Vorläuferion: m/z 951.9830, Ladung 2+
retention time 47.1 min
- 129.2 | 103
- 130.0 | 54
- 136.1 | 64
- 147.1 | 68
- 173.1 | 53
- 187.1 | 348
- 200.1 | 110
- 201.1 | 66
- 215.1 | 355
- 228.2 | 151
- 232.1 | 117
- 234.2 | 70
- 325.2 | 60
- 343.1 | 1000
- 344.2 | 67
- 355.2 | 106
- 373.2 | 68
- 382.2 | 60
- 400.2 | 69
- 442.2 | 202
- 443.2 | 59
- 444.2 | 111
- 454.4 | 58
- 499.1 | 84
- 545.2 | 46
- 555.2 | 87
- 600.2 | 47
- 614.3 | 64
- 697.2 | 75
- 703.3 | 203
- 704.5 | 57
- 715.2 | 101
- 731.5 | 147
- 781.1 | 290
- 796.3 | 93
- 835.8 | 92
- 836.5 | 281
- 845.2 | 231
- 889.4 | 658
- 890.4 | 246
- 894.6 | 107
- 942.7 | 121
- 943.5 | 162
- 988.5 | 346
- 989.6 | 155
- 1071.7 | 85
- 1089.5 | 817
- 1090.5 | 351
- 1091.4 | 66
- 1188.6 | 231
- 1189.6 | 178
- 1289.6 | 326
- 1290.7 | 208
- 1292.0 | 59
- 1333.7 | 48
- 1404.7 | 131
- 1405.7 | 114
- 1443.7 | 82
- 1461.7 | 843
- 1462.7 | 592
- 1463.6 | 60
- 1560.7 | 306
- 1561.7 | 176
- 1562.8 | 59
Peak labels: 343.1 b(3), 1461.7 y(14), 1089.5 y(10), 889.4 y(8), 1462.7 y(14) M+1, 215.1 b(2), 1090.5 y(10) M+1, 187.1 a(2), 988.5 y(9), 1289.6 y(12), 1560.7 y(15), 781.1 y(15)++, 890.4 y(8) M+1, 845.2 y(16)++, 1188.6 y(11), 1290.7 y(12) M+1, 703.3 y(6), 442.2 b(4), 1189.6 y(11) M+1, 1561.7 y(15) M+1, 989.6 y(9) M+1, 731.5 y(14)++, 1404.7 y(13), 942.7 p-H2O++, 1405.7 y(13) M+1, 444.2 y(4), 894.6 y(17)++, 129.2 y(1)-H2O, 715.2 b(7), 796.3 b(8)-H2O, 835.8 b(16)++ or y(16)-H2O++, 499.1 b(5), 1443.7 y(14)-H2O, 697.2 b(7)-H2O, 234.2 y(2), 147.1 y(1), 614.3 b(6), 325.2 b(3)-H2O, 443.2 b(4) M+1, 704.5 y(6) M+1, 600.2 y(5), 545.2 y(10)++
First choice: DVQVGDTVTVGECRPLSK (very strong)
Mods: none
Formula: C79H135N23O29S
Theoretical neutral mass: 1901.9517 Da
Precursor mass error: -0.1 ppm
Explained intensity: 84%
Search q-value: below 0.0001
Order not fixed by the main ion series: G11-E12, P15-L16

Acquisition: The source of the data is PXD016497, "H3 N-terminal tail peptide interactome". Organism(s): Xenopus laevis. Conditions of this sample: material: egg extract; extract: biotinylated H3.3 N-terminal tail peptide pull-down, streptavidin beads. Protease used: trypsin. Fragmentation by HCD; spectra measured on Orbitrap Fusion. The fragment scans are low resolution (about ±0.5 m/z).